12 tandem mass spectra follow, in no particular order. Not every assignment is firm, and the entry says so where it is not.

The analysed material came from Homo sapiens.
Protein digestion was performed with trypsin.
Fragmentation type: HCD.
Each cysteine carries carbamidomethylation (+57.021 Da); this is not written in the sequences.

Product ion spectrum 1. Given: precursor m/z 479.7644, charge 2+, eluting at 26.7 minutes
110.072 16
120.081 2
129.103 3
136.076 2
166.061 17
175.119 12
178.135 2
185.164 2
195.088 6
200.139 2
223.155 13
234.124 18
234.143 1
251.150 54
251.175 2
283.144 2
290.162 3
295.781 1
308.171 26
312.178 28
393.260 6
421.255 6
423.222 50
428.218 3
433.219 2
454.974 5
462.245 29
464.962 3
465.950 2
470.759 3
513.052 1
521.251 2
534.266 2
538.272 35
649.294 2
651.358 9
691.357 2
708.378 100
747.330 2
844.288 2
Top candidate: LHGLPEHR
Match confidence: high
Source protein: Protein sprouty homolog 2 (SPRY2, O43597) | Neutral mass: 957.514 Da
Assigned peaks: 110.072: imm. H, 175.119: y1, 195.088: HG internal, 223.155: a2, 251.150: b2, 290.162: b3-H2O, 308.171: b3, 312.178: y2, 393.260: a4, 421.255: b4, 423.222: y7^2+, 470.759: prec-H2O^2+, 521.251: y4-NH3, 538.272: y4, 651.358: y5, 691.357: y6-NH3, 708.378: y6

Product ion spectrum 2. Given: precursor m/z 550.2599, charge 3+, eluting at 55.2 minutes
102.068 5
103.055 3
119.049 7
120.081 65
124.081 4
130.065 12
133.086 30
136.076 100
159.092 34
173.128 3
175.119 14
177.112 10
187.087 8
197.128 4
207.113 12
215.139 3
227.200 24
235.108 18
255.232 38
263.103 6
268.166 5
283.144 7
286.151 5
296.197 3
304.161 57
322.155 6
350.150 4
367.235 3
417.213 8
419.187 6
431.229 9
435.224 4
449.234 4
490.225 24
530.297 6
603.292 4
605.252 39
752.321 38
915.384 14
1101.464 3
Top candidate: YAITVWYFDADER
Match confidence: high
Source protein: Egl nine homolog 1 (EGLN1, Q9GZT9) | Neutral mass: 1647.758 Da
Assigned peaks: 120.081: imm. F, 136.076: imm. Y, 159.092: imm. W, 175.119: y1, 197.128: IT-H2O internal, 207.113: a2, 215.139: IT internal, 235.108: b2, 263.103: FD internal, 286.151: y2-H2O, 304.161: y2, 322.155: WY-CO internal, 350.150: WY internal, 419.187: y3, 431.229: b4-H2O, 490.225: y4, 530.297: b5-H2O, 605.252: y5, 752.321: y6, 915.384: y7, 1101.464: y8

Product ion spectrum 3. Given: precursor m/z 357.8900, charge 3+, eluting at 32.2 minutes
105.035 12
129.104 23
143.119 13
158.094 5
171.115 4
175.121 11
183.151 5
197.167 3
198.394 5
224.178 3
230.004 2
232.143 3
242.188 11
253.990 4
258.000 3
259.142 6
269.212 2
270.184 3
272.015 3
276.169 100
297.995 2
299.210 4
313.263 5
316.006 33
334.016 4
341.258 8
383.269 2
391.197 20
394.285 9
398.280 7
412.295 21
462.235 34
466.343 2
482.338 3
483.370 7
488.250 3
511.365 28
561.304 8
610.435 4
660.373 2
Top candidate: GIKLVVADTR
Match confidence: high
Source protein: Ubiquitin-like modifier-activating enzyme 1 (UBA1, P22314) | Neutral mass: 1070.648 Da
Assigned peaks: 143.119: a2, 158.094: y1-NH3, 171.115: b2, 175.121: y1, 242.188: IK internal, 259.142: y2-NH3, 270.184: VVA internal, 276.169: y2, 299.210: b3, 341.258: KLV internal, 383.269: LVVA internal, 391.197: y3, 394.285: b4-H2O, 412.295: b4, 462.235: y4, 483.370: a5, 511.365: b5, 561.304: y5, 610.435: b6, 660.373: y6

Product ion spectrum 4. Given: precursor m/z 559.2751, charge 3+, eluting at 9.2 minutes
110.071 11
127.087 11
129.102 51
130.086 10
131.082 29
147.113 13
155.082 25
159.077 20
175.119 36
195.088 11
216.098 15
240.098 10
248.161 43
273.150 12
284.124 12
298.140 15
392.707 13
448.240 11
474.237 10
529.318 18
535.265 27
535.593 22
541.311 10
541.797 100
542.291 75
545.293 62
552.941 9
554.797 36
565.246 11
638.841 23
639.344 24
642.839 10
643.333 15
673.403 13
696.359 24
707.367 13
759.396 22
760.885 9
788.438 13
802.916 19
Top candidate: ASSQQEKEDKPAETK
Match confidence: fairly high
Source protein: LIM domain and actin-binding protein 1 (LIMA1, Q9UHB6) | Neutral mass: 1674.803 Da
Assigned peaks: 129.102: y1-H2O, 130.086: y1-NH3, 131.082: a2, 147.113: y1, 159.077: b2, 248.161: y2, 273.150: y5^2+, 298.140: PAE internal, 448.240: y4, 545.293: y5

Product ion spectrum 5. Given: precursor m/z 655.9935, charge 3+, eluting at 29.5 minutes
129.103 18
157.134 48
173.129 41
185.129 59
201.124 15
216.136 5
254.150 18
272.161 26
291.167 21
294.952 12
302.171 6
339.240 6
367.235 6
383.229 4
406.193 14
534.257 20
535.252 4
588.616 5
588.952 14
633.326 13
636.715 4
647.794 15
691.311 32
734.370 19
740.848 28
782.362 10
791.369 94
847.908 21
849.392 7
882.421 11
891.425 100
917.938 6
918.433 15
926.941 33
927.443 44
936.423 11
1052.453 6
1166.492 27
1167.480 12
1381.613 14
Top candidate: LASITVSKDDSDTVQDGSK
Match confidence: high
Source protein: Flagellum-associated coiled-coil domain-containing protein 1 (FLACC1, Q96Q35) | Neutral mass: 1964.959 Da
Assigned peaks: 129.103: y1-H2O, 157.134: a2, 173.129: SI-CO internal, 185.129: b2, 201.124: SI internal, 216.136: y2-H2O, 254.150: b3-H2O, 272.161: b3, 291.167: y3, 302.171: SIT internal, 367.235: b4-H2O, 406.193: y4, 534.257: y5, 633.326: y6, 647.794: y12^2+, 691.311: y13^2+, 734.370: y7, 740.848: y14^2+, 782.362: y15-H2O^2+, 791.369: y15^2+, 847.908: y16^2+, 849.392: y8, 882.421: y17-H2O^2+, 891.425: y17^2+, 917.938: y18-H2O^2+, 926.941: y18^2+, 927.443: y18^2+ isotope, 936.423: y9, 1166.492: y11, 1381.613: y13

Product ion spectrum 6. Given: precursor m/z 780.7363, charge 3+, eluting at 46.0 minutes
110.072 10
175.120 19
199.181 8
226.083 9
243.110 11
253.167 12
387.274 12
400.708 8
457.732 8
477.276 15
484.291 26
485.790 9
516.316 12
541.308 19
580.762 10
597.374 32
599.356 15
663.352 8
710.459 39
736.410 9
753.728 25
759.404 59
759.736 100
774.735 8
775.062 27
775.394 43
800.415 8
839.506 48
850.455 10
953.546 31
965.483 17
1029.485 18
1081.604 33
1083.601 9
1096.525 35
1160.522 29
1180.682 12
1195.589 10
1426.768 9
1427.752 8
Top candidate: IRVDILENQVMDNHM[+15.9949]ELVR
Match confidence: high
Source protein: Glutathione S-transferase Mu 5 (GSTM5, P46439) | Neutral mass: 2339.187 Da
Assigned peaks: 110.072: imm. H, 175.120: y1, 243.110: NQ internal, 253.167: b2-NH3, 387.274: y3, 400.708: y6^2+, 457.732: y7^2+, 477.276: b8^2+, 484.291: b4, 516.316: y4, 541.308: b9^2+, 580.762: y9^2+, 597.374: b5, 599.356: y5-CH4SO, 663.352: y5, 710.459: b6, 736.410: y6-CH4SO, 759.404: prec-CH4SO^3+, 759.736: prec-CH4SO^3+ isotope, 774.735: prec-H2O^3+, 775.062: prec-NH3^3+, 775.394: prec-NH3^3+ isotope, 800.415: y6, 839.506: b7, 850.455: y7-CH4SO, 953.546: b8, 965.483: y8-CH4SO, 1029.485: y8, 1081.604: b9, 1096.525: y9-CH4SO, 1160.522: y9, 1180.682: b10, 1195.589: y10-CH4SO

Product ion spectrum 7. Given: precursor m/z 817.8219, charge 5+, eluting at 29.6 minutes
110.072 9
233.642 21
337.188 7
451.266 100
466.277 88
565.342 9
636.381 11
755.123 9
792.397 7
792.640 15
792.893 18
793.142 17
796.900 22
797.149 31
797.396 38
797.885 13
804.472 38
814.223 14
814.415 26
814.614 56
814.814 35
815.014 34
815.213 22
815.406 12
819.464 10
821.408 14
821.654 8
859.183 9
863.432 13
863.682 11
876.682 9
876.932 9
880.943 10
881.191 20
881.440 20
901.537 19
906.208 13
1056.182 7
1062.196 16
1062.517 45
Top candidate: QDWKKHKLVCQGSEGALGHGVGPHQHSGPAPPAAVPPPR
Match confidence: low
Neutral mass: 4084.073 Da
Assigned peaks: 110.072: imm. H, 233.642: y4^2+, 337.188: APPA internal, 451.266: y9^2+, 466.277: y4, 565.342: y5, 636.381: y6, 804.472: y8, 814.223: prec-H2O^5+, 814.415: prec-NH3^5+, 814.614: prec-NH3^5+ isotope, 814.814: prec-NH3^5+ 2nd isotope, 815.014: prec-NH3^5+ 3rd isotope, 1062.196: b30^3+

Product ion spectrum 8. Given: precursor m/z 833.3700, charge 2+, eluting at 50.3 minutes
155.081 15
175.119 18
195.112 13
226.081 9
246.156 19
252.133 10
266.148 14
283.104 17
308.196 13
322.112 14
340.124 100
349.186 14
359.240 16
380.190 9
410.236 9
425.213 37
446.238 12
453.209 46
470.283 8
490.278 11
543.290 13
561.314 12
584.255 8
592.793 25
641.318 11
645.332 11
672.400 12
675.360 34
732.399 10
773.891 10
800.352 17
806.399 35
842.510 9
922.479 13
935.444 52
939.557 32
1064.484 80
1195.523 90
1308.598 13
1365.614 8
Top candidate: [+42.0106]-SGGGGLMEEMNAMLAR
Match confidence: high
Source protein: Vasodilator-stimulated phosphoprotein (VASP, P50552) | Neutral mass: 1664.725 Da
Assigned peaks: 175.119: y1, 226.081: b3-H2O, 246.156: y2, 283.104: b4-H2O, 340.124: b5-H2O, 359.240: y3, 453.209: b6-H2O, 490.278: y4, 561.314: y5, 584.255: b7-H2O, 675.360: y6, 806.399: y7, 935.444: y8, 1064.484: y9, 1195.523: y10, 1308.598: y11

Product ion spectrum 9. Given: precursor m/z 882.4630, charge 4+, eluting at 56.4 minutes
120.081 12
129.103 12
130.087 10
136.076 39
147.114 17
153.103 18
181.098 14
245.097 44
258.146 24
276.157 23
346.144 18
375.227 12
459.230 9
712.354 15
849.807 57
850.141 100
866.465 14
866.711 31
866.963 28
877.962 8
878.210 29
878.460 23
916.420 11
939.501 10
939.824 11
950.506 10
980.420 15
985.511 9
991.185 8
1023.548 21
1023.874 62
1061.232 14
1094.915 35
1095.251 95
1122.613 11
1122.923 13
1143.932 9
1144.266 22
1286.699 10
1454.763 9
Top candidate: PM[+15.9949]TLGYWDIRGLAHAIRLLLEYTDSSYVEK
Match confidence: fairly high
Source protein: Glutathione S-transferase Mu 5 (GSTM5, P46439) | Neutral mass: 3525.823 Da
Assigned peaks: 129.103: y1-H2O, 130.087: y1-NH3, 136.076: imm. Y, 147.114: y1, 181.098: b2-CH4SO, 245.097: b2, 258.146: y2-H2O, 276.157: y2, 346.144: b3, 375.227: y3, 459.230: b4, 712.354: y6, 849.807: y22^3+, 850.141: y22^3+ isotope, 866.465: prec-CH4SO^4+, 866.711: prec-CH4SO^4+ isotope, 866.963: prec-CH4SO^4+ 2nd isotope, 877.962: prec-H2O^4+, 878.210: prec-NH3^4+, 878.460: prec-NH3^4+ isotope, 916.420: b8-CH4SO, 950.506: y16^2+, 980.420: b8, 1061.232: y27^3+, 1094.915: y28^3+, 1095.251: y28^3+ isotope, 1143.932: y29^3+, 1144.266: y29^3+ isotope

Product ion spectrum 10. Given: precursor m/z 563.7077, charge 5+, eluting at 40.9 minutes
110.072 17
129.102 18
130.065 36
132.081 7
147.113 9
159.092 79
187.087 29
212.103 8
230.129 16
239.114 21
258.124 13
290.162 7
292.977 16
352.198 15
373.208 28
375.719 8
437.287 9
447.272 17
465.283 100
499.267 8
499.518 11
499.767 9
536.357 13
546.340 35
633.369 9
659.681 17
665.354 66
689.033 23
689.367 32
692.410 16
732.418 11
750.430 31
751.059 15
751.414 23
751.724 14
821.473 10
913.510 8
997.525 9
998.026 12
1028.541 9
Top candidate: HTLLVWAPNHYQVVKDGLNQKPEK
Match confidence: fairly high
Source protein: Solute carrier family 15 member 1 (SLC15A1, P46059) | Neutral mass: 2813.502 Da
Assigned peaks: 110.072: imm. H, 129.102: y1-H2O, 147.113: y1, 159.092: imm. W, 212.103: PN internal, 230.129: WA-CO internal, 239.114: b2, 258.124: WA internal, 352.198: b3, 373.208: y3, 375.719: b6^2+, 437.287: a4, 447.272: b4-H2O, 465.283: b4, 546.340: b5-H2O, 665.354: y17^3+, 689.033: y18^3+, 689.367: y18^3+ isotope, 732.418: b6-H2O, 750.430: b6, 751.059: y19^3+, 821.473: b7, 913.510: y8, 997.525: y17^2+, 998.026: y17^2+ isotope, 1028.541: y9

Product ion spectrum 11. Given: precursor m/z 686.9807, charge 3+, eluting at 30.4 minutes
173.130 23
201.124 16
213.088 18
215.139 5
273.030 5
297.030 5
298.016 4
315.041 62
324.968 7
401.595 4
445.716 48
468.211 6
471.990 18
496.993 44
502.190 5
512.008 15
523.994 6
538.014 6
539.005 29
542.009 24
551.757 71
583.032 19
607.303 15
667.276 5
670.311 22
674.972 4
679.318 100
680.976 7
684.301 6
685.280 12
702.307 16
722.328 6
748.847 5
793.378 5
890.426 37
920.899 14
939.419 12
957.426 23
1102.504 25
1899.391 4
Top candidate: SLSDNGQPGTPDPADSGGTSAK
Match confidence: fairly high
Source protein: Small subunit processome component 20 homolog (UTP20, O75691) | Neutral mass: 2057.920 Da
Assigned peaks: 173.130: a2, 201.124: b2, 213.088: PD internal, 445.716: y10^2+, 468.211: PGTPD internal, 551.757: y12^2+, 607.303: y7, 670.311: y15-H2O^2+, 679.318: y15^2+, 680.976: prec-H2O^3+, 684.301: b7-H2O, 685.280: b7-NH3, 702.307: b7, 722.328: y8, 793.378: y9, 890.426: y10, 920.899: y20-H2O^2+, 939.419: b10-H2O, 957.426: b10, 1102.504: y12

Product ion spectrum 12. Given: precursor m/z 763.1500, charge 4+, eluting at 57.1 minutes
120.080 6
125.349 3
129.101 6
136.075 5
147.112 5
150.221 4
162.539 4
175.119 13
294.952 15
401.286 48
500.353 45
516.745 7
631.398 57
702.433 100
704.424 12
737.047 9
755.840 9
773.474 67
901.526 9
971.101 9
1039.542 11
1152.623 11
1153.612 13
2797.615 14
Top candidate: ATRPEELLELLGGSHDLDSNQAAMVLIR isolated at M+1
Match confidence: fairly high
Source protein: FAST kinase domain-containing protein 4 (TBRG4, Q969Z0) | Neutral mass: 3048.571 Da (M+1 peak)
Assigned peaks: 175.119: y1, 401.286: y3, 500.353: y4, 631.398: y5, 702.433: y6, 773.474: y7, 901.526: y8, 1039.542: b9, 1152.623: b10